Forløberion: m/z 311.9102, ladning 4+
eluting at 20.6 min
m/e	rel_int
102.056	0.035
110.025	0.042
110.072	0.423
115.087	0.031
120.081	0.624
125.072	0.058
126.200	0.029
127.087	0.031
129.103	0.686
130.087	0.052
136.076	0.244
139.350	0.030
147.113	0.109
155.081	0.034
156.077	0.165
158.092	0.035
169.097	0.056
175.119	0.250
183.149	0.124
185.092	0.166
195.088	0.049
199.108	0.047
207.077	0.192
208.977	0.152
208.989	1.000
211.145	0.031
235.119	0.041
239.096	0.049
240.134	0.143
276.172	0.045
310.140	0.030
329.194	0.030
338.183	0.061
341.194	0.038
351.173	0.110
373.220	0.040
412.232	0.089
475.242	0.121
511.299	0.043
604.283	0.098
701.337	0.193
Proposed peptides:
- NGPFKPEHYR	99%
Modified residues: none | Chemical formula: C57H81N17O15 | Theoretical neutral mass: 1243.6098 Da | Precursor mass error: +1.5 ppm | Backbone bonds with an ion: 5 of 9 | Order taken from the database: N1-K5
Peak labels:
ion	m/z
E immonium	102.056
H immonium	110.072
F immonium	120.081
Y immonium	136.076
y1-NH3	158.092
y1	175.119
y2	338.183
y5^2	351.173
y3	475.242
y4	604.283
y5	701.337

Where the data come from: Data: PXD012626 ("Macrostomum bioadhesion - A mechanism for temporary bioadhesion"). Material from Macrostomum lignano was analysed. Enzyme used for proteolysis: trypsin. Instrument: Q Exactive, HCD.